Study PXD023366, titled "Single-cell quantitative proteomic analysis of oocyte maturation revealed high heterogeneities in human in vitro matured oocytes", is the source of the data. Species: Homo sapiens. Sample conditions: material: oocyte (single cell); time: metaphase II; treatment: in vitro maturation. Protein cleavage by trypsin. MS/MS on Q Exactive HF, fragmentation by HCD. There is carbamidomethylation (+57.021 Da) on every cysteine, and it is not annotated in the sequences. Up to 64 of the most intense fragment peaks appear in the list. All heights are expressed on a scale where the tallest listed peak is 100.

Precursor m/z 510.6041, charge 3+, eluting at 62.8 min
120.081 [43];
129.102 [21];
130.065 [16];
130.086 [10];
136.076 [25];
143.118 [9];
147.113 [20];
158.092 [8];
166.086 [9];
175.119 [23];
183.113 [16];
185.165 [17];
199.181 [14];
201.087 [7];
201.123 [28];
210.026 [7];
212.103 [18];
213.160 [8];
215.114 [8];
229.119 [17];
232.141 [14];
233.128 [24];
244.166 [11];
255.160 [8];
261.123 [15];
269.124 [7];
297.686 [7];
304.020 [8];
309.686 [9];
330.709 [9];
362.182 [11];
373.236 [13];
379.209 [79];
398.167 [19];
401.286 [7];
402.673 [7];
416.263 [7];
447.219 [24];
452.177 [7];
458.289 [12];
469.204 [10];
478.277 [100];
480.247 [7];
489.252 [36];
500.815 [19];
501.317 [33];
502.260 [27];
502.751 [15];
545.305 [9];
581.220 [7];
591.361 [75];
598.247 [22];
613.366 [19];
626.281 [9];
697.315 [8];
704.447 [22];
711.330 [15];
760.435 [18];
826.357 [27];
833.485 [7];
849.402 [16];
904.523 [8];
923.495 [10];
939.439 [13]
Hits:
  LDPNGEAEILVFGR, 0.99
PTMs: none; Chemical formula: C68H108N18O22; Monoisotopic mass: 1528.7886 Da; Intensity explained: 53%; Backbone bonds with an ion: 9 of 13; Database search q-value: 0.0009; Source protein: KH domain-containing protein 3 (KHDC3L, Q587J8); Location: 79-92; Protein's organism: Homo sapiens; Precursor neutral mass: 1528.790 Da
Ions assigned:
y(4): 478.277
y(3): 379.209
y(5): 591.361
imm(F): 120.081
a(2): 201.123
b(8): 826.357
y(1): 175.119
PNGEAE internal: 598.247
y(6): 704.447
PNGE internal: 398.167
PN internal: 212.103
b(2): 229.119
LV-CO internal: 185.165
y(2): 232.141
b(9): 939.439
y(3)-NH3: 362.182
PNGEA internal: 469.204
b(6): 626.281
y(1)-NH3: 158.092
b(7): 697.315
y(8): 904.523
LV internal: 213.160
y(2)-NH3: 215.114
EA internal: 201.087
PNG internal: 269.124
y(7): 833.485